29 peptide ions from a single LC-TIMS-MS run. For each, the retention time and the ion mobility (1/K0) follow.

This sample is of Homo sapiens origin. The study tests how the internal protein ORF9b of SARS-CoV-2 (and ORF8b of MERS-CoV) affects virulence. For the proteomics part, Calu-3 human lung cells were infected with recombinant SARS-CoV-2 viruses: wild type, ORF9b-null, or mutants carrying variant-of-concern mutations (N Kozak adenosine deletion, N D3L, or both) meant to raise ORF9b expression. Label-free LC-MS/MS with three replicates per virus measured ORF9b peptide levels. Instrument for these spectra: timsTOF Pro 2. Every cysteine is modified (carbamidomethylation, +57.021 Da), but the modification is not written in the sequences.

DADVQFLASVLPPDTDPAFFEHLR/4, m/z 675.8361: 54.1 min, 1/K0 0.977
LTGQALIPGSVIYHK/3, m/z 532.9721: 36.0 min, 1/K0 0.865
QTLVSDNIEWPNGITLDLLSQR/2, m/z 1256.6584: 53.1 min, 1/K0 1.354
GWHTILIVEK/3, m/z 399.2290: 33.0 min, 1/K0 0.771
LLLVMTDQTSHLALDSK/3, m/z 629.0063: 41.0 min, 1/K0 0.910
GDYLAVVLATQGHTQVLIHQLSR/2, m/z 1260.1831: 46.0 min, 1/K0 1.505
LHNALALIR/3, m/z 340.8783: 26.2 min, 1/K0 0.725
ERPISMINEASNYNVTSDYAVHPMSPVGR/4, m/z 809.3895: 39.3 min, 1/K0 1.032
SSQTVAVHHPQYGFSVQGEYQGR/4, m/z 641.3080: 25.7 min, 1/K0 0.926
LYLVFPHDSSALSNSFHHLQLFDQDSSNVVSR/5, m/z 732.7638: 47.5 min, 1/K0 1.017
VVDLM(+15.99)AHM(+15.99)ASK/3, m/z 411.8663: 12.7 min, 1/K0 0.745
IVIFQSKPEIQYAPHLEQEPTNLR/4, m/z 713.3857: 39.3 min, 1/K0 0.987
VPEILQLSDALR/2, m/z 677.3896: 46.1 min, 1/K0 1.023
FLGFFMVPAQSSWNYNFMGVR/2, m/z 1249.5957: 56.3 min, 1/K0 1.309
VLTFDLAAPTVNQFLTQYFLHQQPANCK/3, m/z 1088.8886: 55.0 min, 1/K0 1.110
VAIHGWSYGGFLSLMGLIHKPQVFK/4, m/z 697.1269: 50.2 min, 1/K0 0.932
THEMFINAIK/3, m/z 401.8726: 27.0 min, 1/K0 0.714
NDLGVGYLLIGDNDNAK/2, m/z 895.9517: 44.8 min, 1/K0 1.133
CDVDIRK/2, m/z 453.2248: 9.5 min, 1/K0 0.787
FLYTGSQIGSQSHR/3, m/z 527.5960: 22.7 min, 1/K0 0.845
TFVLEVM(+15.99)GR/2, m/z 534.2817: 32.7 min, 1/K0 0.860
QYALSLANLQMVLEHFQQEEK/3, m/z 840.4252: 53.0 min, 1/K0 0.998
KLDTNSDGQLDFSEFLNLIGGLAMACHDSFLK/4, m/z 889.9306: 58.3 min, 1/K0 1.074
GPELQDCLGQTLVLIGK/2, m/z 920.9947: 48.3 min, 1/K0 1.169
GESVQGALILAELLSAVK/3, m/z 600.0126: 57.1 min, 1/K0 0.912
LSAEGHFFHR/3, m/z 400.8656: 17.5 min, 1/K0 0.720
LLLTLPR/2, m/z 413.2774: 38.4 min, 1/K0 0.781
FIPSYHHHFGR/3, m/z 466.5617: 15.5 min, 1/K0 0.784
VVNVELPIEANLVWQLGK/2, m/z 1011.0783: 53.4 min, 1/K0 1.209